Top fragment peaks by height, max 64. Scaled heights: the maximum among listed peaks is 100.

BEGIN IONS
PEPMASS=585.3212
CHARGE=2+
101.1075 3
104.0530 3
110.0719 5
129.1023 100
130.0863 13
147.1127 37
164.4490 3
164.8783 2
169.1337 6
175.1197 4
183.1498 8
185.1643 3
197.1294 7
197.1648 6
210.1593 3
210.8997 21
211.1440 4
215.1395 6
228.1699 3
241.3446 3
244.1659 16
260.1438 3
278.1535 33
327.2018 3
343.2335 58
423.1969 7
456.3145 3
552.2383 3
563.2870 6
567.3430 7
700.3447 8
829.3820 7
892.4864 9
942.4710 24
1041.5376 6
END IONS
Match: KVIEHGLDMK
Confidence: high, 99%
Modified residues: none | Elemental formula: C51H88N14O15S | Calculated monoisotopic mass: 1168.6274 Da | Precursor error: +0.4 ppm | Intensity explained: 63% | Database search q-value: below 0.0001 | Protein match: Stage 0 sporulation protein YaaT (yaaT, P37541) | Measured neutral mass: 1168.628 Da | Stretches of unproven order: G6-D8
Annotation: 129.10: y1-H2O; 147.11: y1; 278.15: y2; 942.47: y8; 130.09: y1-NH3; 892.49: b8; 700.34: y6; 829.38: y7; 423.20: int. HGLD; 563.29: y5; 1041.54: y9; 110.07: immonium H; 211.14: b2-NH3; 260.14: y2-H2O; 210.16: b2-H2O; 104.05: immonium M; 228.17: b2; 101.11: a1

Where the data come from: Taxonomy: Bacillus subtilis subsp. subtilis str. 168. Sample details: strain: 168. The protease here was trypsin. Spectra were acquired on Q Exactive.